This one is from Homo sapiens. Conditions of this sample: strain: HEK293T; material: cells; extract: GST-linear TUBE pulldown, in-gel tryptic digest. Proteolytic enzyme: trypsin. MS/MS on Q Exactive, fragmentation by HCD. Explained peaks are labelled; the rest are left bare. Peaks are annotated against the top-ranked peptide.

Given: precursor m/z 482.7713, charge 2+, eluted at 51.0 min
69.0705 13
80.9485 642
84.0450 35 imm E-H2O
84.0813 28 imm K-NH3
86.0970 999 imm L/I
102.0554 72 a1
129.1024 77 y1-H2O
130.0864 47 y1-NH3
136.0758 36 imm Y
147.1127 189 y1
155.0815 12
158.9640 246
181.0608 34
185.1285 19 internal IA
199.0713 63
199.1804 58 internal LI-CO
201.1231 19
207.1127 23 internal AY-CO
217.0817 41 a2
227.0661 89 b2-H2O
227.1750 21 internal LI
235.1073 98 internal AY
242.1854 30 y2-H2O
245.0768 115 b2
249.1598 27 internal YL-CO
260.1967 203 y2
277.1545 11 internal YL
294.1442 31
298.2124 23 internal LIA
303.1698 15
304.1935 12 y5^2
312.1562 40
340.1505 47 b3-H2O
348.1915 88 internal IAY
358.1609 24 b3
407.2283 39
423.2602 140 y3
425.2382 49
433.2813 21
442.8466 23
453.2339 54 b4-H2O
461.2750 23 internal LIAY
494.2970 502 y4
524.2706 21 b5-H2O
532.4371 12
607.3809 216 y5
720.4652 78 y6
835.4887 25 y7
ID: EDLIAYLK
Confidence: 99%
Modifications: none | Elemental formula: C45H73N9O14 | Mass error: +0.4 ppm | Share of listed intensity explained: 73% | Bond coverage: 7 of 7 | Neutral mass: 963.528 Da